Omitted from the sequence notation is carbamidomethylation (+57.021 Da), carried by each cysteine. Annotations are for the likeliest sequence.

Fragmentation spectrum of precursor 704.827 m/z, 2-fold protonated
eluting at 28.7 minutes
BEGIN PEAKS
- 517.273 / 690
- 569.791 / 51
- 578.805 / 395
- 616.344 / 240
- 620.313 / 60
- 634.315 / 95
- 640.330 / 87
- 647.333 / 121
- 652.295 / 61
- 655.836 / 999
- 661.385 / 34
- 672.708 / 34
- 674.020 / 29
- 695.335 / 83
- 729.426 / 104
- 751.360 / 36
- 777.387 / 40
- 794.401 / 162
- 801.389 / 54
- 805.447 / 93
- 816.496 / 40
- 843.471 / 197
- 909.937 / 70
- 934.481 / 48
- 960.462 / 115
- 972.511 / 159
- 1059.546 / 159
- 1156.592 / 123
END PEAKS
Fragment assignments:
517.273 y5+
569.791 y11-H2O++
578.805 y11++
616.344 y6+
640.330 int PSENLV
655.836 precursor-H3PO4++
695.335 b7-H3PO4+
729.426 y7+
794.401 b8-H3PO4+
843.471 y8+
972.511 y9+
1059.546 y10+
1156.592 y11+
Best candidate: AT[Phospho]PSENLVPSSAR (0.99)
Modified residues: phosphorylation on T2
Theoretical neutral mass: 1407.6395 Da
Bonds covered: 7 of 12
Source protein: Cleavage and polyadenylation specificity factor subunit 7 (CPSF7, Q8N684)
Location: 202-214
Measured neutral mass: 1407.639 Da
Stretches of unproven order: A1-T2, P9-R13

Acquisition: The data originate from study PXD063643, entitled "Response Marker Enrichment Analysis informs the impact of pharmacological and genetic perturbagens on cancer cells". The sample under study is from Homo sapiens. Sample details: strain: P31/FUJ; material: acute myeloid leukaemia cell line cells; health: acute myeloid leukaemia; extract: phosphopeptide enrichment (TiO2). Peptides were produced with trypsin as the protease. Acquired on Q Exactive.